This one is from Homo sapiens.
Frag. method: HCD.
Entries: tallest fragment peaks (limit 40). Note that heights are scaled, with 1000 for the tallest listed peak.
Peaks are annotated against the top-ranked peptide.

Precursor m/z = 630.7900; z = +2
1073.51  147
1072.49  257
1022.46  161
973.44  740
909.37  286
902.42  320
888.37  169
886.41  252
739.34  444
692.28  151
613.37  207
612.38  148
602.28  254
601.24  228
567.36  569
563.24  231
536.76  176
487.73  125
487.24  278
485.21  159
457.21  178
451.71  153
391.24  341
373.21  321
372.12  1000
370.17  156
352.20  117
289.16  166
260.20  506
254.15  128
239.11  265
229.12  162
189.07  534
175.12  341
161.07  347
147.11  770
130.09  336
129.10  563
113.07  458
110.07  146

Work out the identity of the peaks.
110.07 (immonium H), 129.10 (y1-H2O), 130.09 (y1-NH3), 147.11 (y1), 161.07 (a2), 189.07 (b2), 370.17 (y6^2), 373.21 (y3), 536.76 (y9^2), 602.28 (y5), 739.34 (y6), 886.41 (y7), 888.37 (b8), 973.44 (y8)

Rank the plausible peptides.
GMVSFHDNPEK
Certainty: confident, 99%

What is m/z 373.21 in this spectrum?
m/z 373.21 is identified as y3, representing the last 3 residues (PEK), charge 1+.

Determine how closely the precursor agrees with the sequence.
+3.9 ppm, based on a calculated m/z of 630.7875.

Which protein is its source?
COP9 signalosome complex subunit 3 (COPS3, Q9UNS2), residues 356 to 366.

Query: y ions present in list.
y1, y3, y5, y6, y7, y8 and y9.